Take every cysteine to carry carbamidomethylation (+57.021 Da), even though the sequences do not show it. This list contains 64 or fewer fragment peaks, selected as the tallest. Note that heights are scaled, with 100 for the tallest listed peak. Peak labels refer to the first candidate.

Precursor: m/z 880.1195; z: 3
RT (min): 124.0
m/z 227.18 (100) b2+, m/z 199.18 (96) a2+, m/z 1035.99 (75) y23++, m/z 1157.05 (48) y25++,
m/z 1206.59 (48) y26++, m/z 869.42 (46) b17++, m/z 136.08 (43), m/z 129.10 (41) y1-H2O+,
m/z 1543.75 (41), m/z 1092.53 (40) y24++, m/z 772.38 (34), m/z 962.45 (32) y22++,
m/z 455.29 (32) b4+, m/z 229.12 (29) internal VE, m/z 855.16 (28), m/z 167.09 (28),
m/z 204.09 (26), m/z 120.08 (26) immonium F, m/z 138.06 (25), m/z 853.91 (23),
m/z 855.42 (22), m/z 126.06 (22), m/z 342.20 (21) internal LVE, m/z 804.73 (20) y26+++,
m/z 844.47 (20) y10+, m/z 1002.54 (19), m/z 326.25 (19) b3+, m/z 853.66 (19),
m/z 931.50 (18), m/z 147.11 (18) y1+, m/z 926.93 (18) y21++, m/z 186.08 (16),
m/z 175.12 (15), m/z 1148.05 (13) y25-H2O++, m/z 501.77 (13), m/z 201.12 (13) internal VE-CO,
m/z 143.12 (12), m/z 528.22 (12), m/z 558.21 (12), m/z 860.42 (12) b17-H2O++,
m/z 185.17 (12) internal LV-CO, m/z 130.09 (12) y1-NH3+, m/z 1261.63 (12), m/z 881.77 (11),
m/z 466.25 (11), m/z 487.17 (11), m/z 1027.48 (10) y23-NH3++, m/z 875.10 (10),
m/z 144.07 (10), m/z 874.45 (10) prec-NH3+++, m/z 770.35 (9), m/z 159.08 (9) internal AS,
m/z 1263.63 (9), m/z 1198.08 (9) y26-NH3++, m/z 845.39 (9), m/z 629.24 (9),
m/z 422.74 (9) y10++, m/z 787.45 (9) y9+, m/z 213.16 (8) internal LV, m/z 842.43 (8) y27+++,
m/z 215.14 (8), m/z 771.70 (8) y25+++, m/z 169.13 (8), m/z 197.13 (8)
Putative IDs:
* LLVEIFADHPGQSGDASGGAGGKGGRGK | very likely
* LLVEIFADHGPQSGDASGGAGGKGGRGK | long shot
Error: +4.1 ppm
Explained intensity: 61%
Cleavages seen: 11 of 27

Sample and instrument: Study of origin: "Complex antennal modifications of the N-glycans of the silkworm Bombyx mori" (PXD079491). The sample material stems from Bombyx mori. Sample conditions: extract: HILIC glycopeptide enrichment, trypsin in-solution digest. Enzyme used for proteolysis: trypsin. The peptide ions were fragmented by HCD; the mass spectrometer was Q Exactive HF.